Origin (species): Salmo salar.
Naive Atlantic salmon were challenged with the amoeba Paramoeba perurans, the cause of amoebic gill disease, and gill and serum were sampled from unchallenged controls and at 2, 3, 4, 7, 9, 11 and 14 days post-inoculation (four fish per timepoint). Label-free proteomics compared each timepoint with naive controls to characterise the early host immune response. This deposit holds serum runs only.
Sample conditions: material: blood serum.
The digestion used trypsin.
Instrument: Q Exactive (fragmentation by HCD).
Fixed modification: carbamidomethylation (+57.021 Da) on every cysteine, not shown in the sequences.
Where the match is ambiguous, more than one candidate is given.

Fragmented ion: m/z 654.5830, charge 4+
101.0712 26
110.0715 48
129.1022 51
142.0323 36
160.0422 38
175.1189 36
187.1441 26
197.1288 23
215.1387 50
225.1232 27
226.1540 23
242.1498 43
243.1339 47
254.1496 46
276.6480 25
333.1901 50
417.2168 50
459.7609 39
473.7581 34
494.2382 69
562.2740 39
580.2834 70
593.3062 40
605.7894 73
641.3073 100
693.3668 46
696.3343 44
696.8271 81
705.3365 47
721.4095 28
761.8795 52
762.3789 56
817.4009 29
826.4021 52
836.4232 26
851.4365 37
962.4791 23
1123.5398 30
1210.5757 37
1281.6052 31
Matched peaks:
641.3073,y12^2+
696.8271,y13-NH3^2+
605.7894,y11^2+
580.2834,b6
494.2382,y4
762.3789,y14^2+ isotope
761.8795,y14^2+
826.4021,y15^2+
417.2168,b9-H2O^2+
215.1387,internal TL
110.0715,immonium H
705.3365,y13^2+
243.1339,internal LE
693.3668,b7
696.3343,y13-H2O^2+
242.1498,internal LQ
593.3062,y5
562.2740,y10^2+
851.4365,b9
1210.5757,y11
175.1189,y1
473.7581,b10-H2O^2+
1281.6052,y12
1123.5398,y10
225.1232,internal LE-H2O
101.0712,immonium Q
187.1441,internal TL-CO
836.4232,y7
197.1288,internal TL-H2O
Match: HKGDAAIGTLELQASGTEDKVSMTR
Match probability: 0.98
Modified residues: none
Precursor error: +0.3 ppm
Share of listed intensity explained: 78%
Cleavages seen: 13 of 24
Order not shown by the fragments: H1-A6, G8-T9, G16-E18, D19-K20, S22-T24